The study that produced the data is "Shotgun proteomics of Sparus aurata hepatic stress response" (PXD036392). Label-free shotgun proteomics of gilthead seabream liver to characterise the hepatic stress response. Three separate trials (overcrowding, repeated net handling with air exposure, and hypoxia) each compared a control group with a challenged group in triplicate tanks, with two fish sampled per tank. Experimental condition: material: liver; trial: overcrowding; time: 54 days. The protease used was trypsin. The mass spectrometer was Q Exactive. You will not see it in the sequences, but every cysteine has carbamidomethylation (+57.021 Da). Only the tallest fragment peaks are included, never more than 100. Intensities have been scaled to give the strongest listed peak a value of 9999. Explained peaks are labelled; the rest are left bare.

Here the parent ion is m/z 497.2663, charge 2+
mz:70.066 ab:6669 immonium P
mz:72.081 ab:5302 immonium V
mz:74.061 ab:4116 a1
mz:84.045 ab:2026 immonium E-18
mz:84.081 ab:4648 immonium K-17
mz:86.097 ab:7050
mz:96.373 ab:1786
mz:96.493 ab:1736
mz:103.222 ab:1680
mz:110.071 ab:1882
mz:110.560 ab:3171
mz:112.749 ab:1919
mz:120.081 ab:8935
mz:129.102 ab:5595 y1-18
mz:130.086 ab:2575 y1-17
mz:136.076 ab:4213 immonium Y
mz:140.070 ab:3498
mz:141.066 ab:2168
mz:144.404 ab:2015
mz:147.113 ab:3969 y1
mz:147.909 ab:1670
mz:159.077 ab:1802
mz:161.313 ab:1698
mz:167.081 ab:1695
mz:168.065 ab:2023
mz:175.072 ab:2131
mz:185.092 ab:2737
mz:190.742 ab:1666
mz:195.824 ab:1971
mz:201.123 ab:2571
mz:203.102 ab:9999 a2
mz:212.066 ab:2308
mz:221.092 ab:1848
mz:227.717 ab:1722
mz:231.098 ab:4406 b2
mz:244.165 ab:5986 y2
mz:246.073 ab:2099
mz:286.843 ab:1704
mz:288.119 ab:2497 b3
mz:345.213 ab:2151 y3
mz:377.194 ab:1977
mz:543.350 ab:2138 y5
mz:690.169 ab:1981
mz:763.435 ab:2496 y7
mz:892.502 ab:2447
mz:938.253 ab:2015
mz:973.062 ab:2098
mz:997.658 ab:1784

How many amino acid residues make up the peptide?
It has 9 residues.

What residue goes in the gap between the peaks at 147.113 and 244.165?
The difference is 97.052, which corresponds to proline (P), residue mass 97.053.

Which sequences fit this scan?
TEGYVVTPK
Confidence in the match: 0.99
Alternative assignments: none in contention

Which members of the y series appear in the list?
y1, y2, y3, y5 and y7.